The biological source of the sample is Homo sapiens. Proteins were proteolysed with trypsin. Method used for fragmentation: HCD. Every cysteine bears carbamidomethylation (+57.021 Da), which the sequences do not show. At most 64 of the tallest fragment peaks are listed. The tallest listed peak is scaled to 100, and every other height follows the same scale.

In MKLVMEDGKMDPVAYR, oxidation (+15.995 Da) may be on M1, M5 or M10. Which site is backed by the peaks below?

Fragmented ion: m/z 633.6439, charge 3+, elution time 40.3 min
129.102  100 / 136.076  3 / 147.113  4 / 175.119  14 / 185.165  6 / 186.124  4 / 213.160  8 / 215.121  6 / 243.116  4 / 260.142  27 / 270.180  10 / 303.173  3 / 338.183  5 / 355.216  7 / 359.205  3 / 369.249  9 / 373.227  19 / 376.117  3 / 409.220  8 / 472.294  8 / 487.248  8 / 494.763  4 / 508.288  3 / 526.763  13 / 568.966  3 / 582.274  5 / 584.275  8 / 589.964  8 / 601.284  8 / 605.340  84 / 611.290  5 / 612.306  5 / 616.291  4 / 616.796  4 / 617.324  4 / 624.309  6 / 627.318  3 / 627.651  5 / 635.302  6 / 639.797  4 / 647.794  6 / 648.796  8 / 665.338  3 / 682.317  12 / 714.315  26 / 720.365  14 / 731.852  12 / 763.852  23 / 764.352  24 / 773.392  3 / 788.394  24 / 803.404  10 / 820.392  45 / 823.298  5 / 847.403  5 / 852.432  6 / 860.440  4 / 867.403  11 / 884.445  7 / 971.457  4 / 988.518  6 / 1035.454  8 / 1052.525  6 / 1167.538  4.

M10 is the modified position, so the peptide reads MKLVMEDGKM[+15.9949]DPVAYR. Compatible with y9²⁺ at 526.763, y10²⁺ at 584.275 and y7 at 867.403: M10. Not compatible: M5. On the basis of b2 at 260.142, y12²⁺ at 714.315 and y14²⁺ at 820.392, the site that fits is M10, not M1.

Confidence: 99%
Marked peaks: y5 = 605.34; y14²⁺ = 820.39; b2 = 260.14; y12²⁺ = 714.32; y14-CH4SO²⁺ = 788.39; y13²⁺ 13C = 764.35; y13²⁺ = 763.85; b3 = 373.23; y1 = 175.12; y6 = 720.37; y9²⁺ = 526.76; y12-CH4SO²⁺ = 682.32; y13-CH4SO²⁺ = 731.85; y7 = 867.40; y7-CH4SO = 803.40; y3 = 409.22; b4 = 472.29; y10²⁺ = 584.28; y15³⁺ = 589.96; y11²⁺ = 648.80; int(LV) = 213.16; y15²⁺ = 884.45; b3-H2O = 355.22; b11²⁺ = 647.79; y9-CH4SO = 988.52; int(LV-CO) = 185.17; y9 = 1052.53; b7 = 847.40; y2 = 338.18; b2-NH3 = 243.12; int(GK) = 186.12; y9-CH4SO²⁺ = 494.76; y11-CH4SO²⁺ = 616.80; y11-H2O²⁺ = 639.80; y10 = 1167.54; y5²⁺ = 303.17; y4 = 508.29; int(MED) = 376.12; imm. Y = 136.08